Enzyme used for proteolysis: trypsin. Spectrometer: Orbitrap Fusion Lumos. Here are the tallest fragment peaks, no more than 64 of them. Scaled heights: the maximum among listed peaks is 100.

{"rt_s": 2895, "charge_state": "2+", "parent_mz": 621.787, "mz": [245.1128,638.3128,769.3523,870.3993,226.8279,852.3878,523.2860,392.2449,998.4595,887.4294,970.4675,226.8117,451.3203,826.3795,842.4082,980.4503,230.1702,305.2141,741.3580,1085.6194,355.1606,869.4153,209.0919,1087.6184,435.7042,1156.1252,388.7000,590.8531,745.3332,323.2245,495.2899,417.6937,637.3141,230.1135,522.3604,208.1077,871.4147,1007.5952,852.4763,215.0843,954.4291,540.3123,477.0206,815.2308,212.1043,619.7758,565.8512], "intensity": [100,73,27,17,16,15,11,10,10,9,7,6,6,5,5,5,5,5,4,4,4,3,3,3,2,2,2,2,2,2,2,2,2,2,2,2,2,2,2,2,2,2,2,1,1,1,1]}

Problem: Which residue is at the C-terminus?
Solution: Glutamate (E)

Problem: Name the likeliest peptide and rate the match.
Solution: [+304.2071]-SMDMTQPE (prob. 0.99)

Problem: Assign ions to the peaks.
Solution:
245.11,y2
638.31,b3
769.35,b4
870.40,b5
852.39,b5-H2O
523.29,b2
392.24,b1
998.46,b6
970.47,a6
842.41,a5
980.45,b6-H2O
305.21,cleaved tag
741.36,a4
355.16,y3-H2O
495.29,a2
230.11,int. TQ
212.10,int. TQ-H2O

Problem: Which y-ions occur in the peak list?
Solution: y2.

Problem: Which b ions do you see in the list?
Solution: b1, b2, b3, b4, b5 and b6.

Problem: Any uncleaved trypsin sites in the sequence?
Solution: No missed sites.

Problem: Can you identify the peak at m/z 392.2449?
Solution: That peak, m/z 392.2449, is b1: the first residue (S), charge 1+.